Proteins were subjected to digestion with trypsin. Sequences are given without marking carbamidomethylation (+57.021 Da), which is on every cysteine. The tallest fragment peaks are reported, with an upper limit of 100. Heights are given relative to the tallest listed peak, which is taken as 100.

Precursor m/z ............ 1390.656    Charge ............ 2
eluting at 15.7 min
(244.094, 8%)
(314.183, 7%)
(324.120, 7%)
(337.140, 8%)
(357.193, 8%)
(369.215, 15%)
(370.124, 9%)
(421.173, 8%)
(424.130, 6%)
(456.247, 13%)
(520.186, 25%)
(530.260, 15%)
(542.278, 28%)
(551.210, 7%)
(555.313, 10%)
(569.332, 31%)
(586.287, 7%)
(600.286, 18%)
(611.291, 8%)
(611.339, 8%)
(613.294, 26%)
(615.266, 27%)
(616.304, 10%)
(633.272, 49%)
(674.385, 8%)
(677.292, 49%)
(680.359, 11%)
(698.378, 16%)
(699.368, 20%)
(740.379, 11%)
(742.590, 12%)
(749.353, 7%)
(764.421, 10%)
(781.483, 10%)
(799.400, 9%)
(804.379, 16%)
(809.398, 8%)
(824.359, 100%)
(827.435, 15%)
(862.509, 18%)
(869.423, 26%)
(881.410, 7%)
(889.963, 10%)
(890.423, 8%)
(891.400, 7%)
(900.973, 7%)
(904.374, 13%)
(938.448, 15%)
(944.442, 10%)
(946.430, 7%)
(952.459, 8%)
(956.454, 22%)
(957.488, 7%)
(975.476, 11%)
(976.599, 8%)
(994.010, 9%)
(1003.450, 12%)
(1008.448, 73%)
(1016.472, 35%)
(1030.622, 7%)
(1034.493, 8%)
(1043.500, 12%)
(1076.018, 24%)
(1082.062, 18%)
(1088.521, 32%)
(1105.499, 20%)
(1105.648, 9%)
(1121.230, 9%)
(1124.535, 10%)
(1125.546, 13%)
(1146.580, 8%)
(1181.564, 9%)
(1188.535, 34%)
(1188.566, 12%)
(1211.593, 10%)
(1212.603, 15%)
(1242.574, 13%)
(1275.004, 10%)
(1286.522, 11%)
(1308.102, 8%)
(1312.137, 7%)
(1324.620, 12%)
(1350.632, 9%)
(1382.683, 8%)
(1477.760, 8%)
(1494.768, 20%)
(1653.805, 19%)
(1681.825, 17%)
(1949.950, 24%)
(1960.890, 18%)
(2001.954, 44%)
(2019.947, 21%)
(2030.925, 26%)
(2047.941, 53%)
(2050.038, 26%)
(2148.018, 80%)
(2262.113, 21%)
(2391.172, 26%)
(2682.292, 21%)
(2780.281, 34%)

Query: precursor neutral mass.
2779.297 Da, from (m/z − 1.00728) × 2.

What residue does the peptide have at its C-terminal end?
That is asparagine (N).

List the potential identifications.
SKNAEM(ox)FPSPT(ph)PPLVSPTAVIEEEN (0.99)

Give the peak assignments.
244.09 (y_2-H2O), 314.18 (internal KNA), 369.22 (internal PTAV), 520.19 (y_4), 530.26 (b_5), 611.34 (internal PTAVIE), 613.29 (b_6-CH4SO), 615.27 (y_5-H2O), 633.27 (y_5), 677.29 (b_6), 824.36 (b_7), 881.41 (b_16-H2O²⁺), 904.37 (b_8-NH3), 1008.45 (b_9), 1016.47 (b_19-NH3²⁺), 1082.06 (b_21-H3PO4²⁺), 1088.52 (y_10), 1105.50 (b_10), 1146.58 (b_22-H3PO4²⁺), 1188.54 (b_11-H3PO4), 1286.52 (b_11), 1324.62 (b_24²⁺), 1477.76 (y_14-NH3), 1494.77 (y_14), 1681.83 (b_16-H3PO4), 1960.89 (b_18-NH3), 2030.93 (b_19-H2O), 2050.04 (b_20-H3PO4), 2148.02 (b_20), 2780.28 (p)

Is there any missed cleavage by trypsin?
1 skipped, after K2.

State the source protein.
Protein SRL3 (SRL3, P36167), residues 90 to 114.

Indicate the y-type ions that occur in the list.
y4, y5, y10 and y14.